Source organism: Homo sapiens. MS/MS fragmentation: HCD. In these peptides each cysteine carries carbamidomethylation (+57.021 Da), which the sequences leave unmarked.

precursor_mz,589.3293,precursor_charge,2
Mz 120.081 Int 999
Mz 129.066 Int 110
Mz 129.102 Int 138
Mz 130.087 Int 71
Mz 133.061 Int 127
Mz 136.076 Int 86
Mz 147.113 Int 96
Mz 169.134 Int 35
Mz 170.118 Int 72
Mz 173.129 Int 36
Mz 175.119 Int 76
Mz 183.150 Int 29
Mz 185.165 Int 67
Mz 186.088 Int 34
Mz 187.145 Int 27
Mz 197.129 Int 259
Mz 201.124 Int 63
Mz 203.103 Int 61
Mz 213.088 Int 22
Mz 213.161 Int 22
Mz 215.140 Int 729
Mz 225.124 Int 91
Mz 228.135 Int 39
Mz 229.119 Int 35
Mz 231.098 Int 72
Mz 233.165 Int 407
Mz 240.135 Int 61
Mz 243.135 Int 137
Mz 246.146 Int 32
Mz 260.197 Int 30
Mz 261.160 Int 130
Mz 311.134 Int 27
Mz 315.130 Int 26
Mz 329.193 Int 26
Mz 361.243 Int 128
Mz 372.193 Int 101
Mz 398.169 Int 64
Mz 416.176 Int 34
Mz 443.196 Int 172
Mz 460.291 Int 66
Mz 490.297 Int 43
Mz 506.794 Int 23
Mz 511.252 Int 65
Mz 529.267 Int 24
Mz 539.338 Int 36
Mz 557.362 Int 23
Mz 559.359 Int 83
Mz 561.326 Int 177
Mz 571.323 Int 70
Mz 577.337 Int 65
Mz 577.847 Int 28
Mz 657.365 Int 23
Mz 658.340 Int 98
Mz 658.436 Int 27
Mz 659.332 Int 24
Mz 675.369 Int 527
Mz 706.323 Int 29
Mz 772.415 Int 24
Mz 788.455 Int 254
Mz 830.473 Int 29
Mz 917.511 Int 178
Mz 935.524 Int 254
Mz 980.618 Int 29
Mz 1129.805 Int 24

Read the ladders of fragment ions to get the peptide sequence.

Since the precursor at m/z 589.3293 has charge 2+, its neutral mass is 1176.644 Da.

The y-ion series, read from the C-terminus, with a start of 19.018 (water plus a proton):
y1 147.113: +128.095 = K
y2 260.197: +113.084 = L/I
y3 361.243: +101.046 = T
y5 561.326: +200.083 = possibly A + E (order not shown)
y6 675.369: +114.043 = N
y7 788.455: +113.086 = L/I
y8 935.524: +147.069 = F
Going from the last y ion to the whole peptide (MH+): 242.13 = possibly E + L/I, or K + N (order not shown)

That gives (242.13 Da)FLN(200.083 Da)TLK; these steps do not settle the rest. I and L are not distinguished.

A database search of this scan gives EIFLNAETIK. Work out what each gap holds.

EI weighs 242.127, for the gap of 242.13.
AE weighs 200.080, for the gap of 200.083.
Peptide mass: 1176.639 Da (calculated).

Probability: 99%
Matched peaks: 120.08 immonium F | 215.14 a2 | 675.37 y6 | 233.17 internal IF-CO | 788.46 y7 | 935.52 y8 | 917.51 y8-H2O | 561.33 y5 | 129.10 y1-H2O | 243.14 b2 | 261.16 internal IF | 361.24 y3 | 372.19 b3-H2O | 658.34 y6-NH3 | 147.11 y1 | 225.12 b2-H2O | 231.10 internal ET | 130.09 y1-NH3 | 203.10 internal ET-CO | 228.14 internal LN | 416.18 internal NAET | 186.09 internal NA | 260.20 y2 | 315.13 internal NAE | 657.37 y6-H2O | 213.09 internal ET-H2O